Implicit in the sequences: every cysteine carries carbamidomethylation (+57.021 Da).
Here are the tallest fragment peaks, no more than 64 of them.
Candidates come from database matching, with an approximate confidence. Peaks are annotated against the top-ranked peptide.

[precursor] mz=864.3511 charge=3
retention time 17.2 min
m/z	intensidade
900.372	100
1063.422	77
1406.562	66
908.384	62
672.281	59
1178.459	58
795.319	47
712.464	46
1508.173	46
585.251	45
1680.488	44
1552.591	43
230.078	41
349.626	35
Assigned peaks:
- int ND, 230.078
- y4, 585.251
- y5, 672.281
- b7, 795.319
- y7, 900.372
- b8, 908.384
- y8, 1063.422
- y9, 1178.459
- y11, 1406.562
- y12-NH3, 1552.591
Candidate: NSHNNNNINYNNDYNNSYCSR 90%
Calculated mass: 2590.0276 Da | Error: +1.5 ppm | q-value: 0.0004 | Neutral mass: 2590.031 Da

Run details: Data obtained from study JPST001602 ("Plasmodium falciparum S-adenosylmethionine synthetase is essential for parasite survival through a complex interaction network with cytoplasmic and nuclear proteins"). Sample details: organism: Plasmodium falciparum; strain: NF54; extract: streptavidin pull-down of biotinylated proteins; method: nanoLC-MS/MS Orbitrap Exploris 480 DDA positive mode. Digestion of the proteins employed trypsin. The fragments were produced by HCD.